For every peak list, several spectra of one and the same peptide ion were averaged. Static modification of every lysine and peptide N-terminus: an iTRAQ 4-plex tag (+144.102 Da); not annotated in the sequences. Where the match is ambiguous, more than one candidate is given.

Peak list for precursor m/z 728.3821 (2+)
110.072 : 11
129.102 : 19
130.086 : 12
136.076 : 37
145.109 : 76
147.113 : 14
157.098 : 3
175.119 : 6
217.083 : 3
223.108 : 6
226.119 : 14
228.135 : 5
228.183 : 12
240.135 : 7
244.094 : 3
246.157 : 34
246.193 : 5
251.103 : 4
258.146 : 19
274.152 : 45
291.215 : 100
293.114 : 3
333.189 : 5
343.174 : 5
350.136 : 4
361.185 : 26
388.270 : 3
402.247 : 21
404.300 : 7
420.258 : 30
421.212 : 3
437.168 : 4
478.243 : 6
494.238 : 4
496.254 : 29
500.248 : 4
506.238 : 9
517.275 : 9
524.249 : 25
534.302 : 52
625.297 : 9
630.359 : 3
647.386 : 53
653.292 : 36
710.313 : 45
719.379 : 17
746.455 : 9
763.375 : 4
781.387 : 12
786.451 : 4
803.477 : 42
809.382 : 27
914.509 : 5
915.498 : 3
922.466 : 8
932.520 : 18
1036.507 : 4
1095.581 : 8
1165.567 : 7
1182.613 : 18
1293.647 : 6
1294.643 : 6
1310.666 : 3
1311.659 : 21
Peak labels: 291.22 is y1 +K | 420.26 is y2 +E | 534.30 is y3 +N | 647.39 is y4 +L | 746.46 is y5 +V | 803.48 is y6 +G | 932.52 is y7 +E | 1095.58 is y8 +Y | 1182.61 is y9 +S | 274.15 is b1 +E | 361.19 is b2 +S | 524.25 is b3 +Y | 653.29 is b4 +E | 710.31 is b5 +G | 809.38 is b6 +V | 922.47 is b7 +L | 1036.51 is b8 +N | 402.25 is y2-18 | 517.28 is y3-17 | 630.36 is y4-17 | 786.45 is y6-17 | 914.51 is y7-18 | 915.50 is y7-17 | 343.17 is b2-18 | 506.24 is b3-18 | 246.16 is a1 | 333.19 is a2 | 496.25 is a3 | 625.30 is a4 | 781.39 is a6 | 719.38 is precursor-18^2 | 129.10 is GV-28 internal | 157.10 is GV internal | 223.11 is SY-28 internal | 228.14 is LN internal | 244.09 is NE internal | 251.10 is SY internal | 293.11 is YE internal | 350.14 is YEG internal | 437.17 is SYEG internal | 136.08 is immonium Y | 145.11 is intact tag
Best match: ESYEGVLNEK
Confidence: near certain
Explained intensity: 83%
Bonds covered: 9 of 9
Order not shown by the fragments: none

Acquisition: In terms of species, the sample is from Plasmodium falciparum. Fragment ions were generated by HCD.